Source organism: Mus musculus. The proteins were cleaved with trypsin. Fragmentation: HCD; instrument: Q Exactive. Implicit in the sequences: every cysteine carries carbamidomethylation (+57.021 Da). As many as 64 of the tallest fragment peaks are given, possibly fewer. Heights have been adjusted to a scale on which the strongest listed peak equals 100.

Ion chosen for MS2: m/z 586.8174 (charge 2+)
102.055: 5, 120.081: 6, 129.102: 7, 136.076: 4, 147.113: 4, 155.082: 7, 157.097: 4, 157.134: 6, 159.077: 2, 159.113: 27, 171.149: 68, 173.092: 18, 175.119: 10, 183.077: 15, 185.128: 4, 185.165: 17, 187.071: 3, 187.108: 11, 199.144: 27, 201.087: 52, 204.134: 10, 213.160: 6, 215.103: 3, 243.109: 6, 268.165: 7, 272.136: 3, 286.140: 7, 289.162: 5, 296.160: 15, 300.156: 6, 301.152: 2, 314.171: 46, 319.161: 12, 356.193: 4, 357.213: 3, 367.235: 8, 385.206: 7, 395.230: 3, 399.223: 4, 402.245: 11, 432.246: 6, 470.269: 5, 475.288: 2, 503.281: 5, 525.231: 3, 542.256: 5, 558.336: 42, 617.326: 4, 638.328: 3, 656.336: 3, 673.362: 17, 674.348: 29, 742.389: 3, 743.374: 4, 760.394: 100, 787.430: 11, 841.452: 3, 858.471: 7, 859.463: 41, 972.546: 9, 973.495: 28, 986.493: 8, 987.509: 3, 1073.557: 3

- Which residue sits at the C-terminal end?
  Residue: arginine (R).

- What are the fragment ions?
  102.055 [a1+], 129.102 [internal-GV-CO], 157.097 [internal-GV], 157.134 [internal-AL-CO], 159.113 [internal-VS-CO], 173.092 [a2+], 175.119 [y1+], 183.077 [b2-H2O+], 185.128 [internal-AL], 185.165 [internal-LV-CO], 187.108 [internal-VS], 201.087 [b2+], 213.160 [internal-LV], 272.136 [y2-NH3+], 289.162 [y2+], 296.160 [b3-H2O+], 314.171 [b3+], 385.206 [internal-DGVL], 395.230 [b4-H2O+], 402.245 [y3+], 558.336 [y5+], 656.336 [y6-NH3+], 673.362 [y6+], 742.389 [y7-H2O+], 743.374 [y7-NH3+], 760.394 [y7+], 841.452 [y8-H2O+], 859.463 [y8+], 972.546 [y9+]

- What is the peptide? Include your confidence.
    EALVSDGVLNR (0.99)

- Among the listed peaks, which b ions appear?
  b2 and b3.

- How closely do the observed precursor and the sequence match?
  +0.5 ppm, based on a calculated m/z of 586.8171.